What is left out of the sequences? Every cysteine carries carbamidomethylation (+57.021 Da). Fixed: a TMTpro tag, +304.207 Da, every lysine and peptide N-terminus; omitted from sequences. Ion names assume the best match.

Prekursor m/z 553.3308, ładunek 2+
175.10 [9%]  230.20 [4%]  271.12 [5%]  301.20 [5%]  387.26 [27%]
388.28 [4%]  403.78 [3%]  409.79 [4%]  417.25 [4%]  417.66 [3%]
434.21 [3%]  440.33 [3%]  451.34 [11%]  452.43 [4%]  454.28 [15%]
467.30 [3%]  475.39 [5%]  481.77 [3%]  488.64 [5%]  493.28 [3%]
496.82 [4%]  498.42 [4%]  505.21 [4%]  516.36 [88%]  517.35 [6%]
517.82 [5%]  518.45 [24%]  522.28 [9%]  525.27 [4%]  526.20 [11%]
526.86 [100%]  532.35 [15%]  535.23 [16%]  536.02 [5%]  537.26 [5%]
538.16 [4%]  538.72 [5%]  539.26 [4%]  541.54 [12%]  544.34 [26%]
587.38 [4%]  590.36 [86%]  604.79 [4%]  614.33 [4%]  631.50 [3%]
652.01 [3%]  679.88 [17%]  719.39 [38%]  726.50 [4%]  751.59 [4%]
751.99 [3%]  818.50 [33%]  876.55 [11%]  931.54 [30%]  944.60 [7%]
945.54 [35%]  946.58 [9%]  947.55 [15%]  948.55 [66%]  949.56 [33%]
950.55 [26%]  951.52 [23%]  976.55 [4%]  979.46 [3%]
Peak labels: 175.10 = y1 +R, 387.26 = y3 +VL, 516.36 = y4 +E, 475.39 = b2 +GL, 590.36 = b3 +D, 719.39 = b4 +E, 818.50 = b5 +V, 931.54 = b6 +L, 271.12 = y2-NH3, 614.33 = y5-NH3, 726.50 = y6-H2O, 544.34 = prec-H2O²⁺, 388.28 = y3 13C, 517.35 = y4 13C
Putative peptide: GLDEVLR
P(correct): 0.98
Mods: only the fixed ones
Elemental formula: C42[13C]7H85N11[15N]2O15
Matched intensity: 39%
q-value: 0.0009
Measured neutral mass: 1104.647 Da
Residues the ladder does not order: G1-L2

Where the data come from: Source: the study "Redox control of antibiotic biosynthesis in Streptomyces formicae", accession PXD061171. This sample is of Streptomyces formicae origin. Sample details: material: whole-cell biomass; medium: SFM agar; time: 5 days growth. Enzyme: trypsin. Instrument used: Orbitrap Eclipse. Fragmentation used: CID. Fragments were measured at unit resolution, so match them within 0.5 m/z.